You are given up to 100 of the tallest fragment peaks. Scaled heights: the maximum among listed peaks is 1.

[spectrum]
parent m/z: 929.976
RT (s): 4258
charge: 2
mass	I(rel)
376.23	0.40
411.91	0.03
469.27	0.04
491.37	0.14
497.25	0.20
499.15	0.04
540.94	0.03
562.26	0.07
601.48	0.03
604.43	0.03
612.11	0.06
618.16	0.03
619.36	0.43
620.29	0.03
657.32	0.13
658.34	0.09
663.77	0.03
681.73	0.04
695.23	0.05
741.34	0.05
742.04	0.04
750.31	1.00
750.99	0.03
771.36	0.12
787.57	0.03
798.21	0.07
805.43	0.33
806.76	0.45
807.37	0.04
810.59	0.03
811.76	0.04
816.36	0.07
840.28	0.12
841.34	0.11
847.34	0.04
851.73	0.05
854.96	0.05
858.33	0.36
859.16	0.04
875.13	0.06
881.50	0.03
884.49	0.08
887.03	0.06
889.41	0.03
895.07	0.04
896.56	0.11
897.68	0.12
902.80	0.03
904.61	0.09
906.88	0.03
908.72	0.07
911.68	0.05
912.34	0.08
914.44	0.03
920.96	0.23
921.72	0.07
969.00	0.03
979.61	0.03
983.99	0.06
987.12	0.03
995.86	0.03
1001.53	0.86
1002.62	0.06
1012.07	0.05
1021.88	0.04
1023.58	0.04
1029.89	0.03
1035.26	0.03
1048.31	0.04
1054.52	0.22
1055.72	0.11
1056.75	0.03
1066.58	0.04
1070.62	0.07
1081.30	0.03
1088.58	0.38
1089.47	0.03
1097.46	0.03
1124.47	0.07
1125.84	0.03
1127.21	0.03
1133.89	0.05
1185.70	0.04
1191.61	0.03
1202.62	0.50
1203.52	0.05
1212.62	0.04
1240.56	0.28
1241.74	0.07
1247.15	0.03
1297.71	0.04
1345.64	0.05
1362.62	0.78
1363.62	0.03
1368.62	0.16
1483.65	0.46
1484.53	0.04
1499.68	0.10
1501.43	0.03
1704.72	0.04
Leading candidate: FVIHC(+57.02)NSPVWGADK(+229.16) (0.99)
Modified residues: carbamidomethylation on C5 and a TMT 6/10/11-plex tag on K14
Theoretical neutral mass: 1857.9399 Da
Share of listed intensity explained: 75%
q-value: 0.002
Organism: Homo sapiens
Stretches of unproven order: F1-V2
Peak assignments:
376.23  y1
469.27  a4
491.37  y2
497.25  b4
562.26  y3
619.36  y4
620.29  y4 13C
657.32  b5
750.31  y11^2
771.36  b6
805.43  y5
806.76  y12^2
840.28  b7-H2O
858.33  b7
859.16  b7 13C
904.61  y6
920.96  precursor-H2O^2
1001.53  y7
1002.62  y7 13C
1054.52  b9
1055.72  b9 13C
1070.62  y8-H2O
1088.58  y8
1089.47  y8 13C
1202.62  y9
1203.52  y9 13C
1212.62  a10
1240.56  b10
1241.74  b10 13C
1297.71  b11
1345.64  y10-NH3
1362.62  y10
1363.62  y10 13C
1368.62  b12
1483.65  b13
1484.53  b13 13C
1499.68  y11

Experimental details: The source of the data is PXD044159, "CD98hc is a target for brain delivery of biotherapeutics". Taxonomy: Homo sapiens. Protease used: trypsin. Instrument = Orbitrap Fusion; fragmentation = CID. Fragments were measured at unit resolution, so match them within 0.5 m/z.